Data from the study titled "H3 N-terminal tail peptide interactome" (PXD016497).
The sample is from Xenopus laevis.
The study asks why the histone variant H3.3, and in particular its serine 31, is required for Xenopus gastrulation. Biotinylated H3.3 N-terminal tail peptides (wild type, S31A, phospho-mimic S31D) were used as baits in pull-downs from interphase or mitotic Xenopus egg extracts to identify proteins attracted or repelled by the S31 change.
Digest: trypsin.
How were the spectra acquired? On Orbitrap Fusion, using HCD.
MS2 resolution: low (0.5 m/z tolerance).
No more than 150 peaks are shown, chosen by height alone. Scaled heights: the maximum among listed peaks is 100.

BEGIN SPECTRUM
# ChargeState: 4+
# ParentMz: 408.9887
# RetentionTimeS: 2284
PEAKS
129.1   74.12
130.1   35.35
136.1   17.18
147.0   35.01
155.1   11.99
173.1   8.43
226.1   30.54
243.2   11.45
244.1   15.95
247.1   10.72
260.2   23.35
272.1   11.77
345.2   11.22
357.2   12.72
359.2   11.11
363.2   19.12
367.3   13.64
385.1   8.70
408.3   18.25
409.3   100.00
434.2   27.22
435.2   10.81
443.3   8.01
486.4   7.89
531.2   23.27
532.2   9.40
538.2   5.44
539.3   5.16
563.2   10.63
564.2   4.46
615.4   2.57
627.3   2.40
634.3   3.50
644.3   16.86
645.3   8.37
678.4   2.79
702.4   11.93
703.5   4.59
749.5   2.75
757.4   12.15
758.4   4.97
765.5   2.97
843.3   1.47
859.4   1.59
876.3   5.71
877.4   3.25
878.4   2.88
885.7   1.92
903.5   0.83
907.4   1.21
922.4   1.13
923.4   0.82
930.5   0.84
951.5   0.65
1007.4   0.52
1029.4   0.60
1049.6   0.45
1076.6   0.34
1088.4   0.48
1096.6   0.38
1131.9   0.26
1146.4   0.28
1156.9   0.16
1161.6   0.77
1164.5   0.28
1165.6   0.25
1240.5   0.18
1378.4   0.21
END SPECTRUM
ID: KAYAEANKILGDVIK [99%]
Chemical formula: C74H125N19O22 | Mass error: +0.6 ppm | Backbone bonds with an ion: 11 of 14 | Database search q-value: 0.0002 | Measured neutral mass: 1631.926 Da | Stretches of unproven order: K1-Y3, G11-D12
Peak identities:
129.1  y1-18
136.1  immonium Y
147.0  y1
173.1  b3-18^2
243.2  y2-17
260.2  y2
345.2  b3-18
359.2  y3
363.2  b3
434.2  b4
435.2  b4 isotope
443.3  y8^2
486.4  b9-18^2
531.2  y5
532.2  y5 isotope
563.2  b5
564.2  b5 isotope
634.3  b6
644.3  y6
645.3  y6 isotope
678.4  b13-18^2
757.4  y7
758.4  y7 isotope
859.4  b8-17
876.3  b8
877.4  b8 isotope
885.7  y8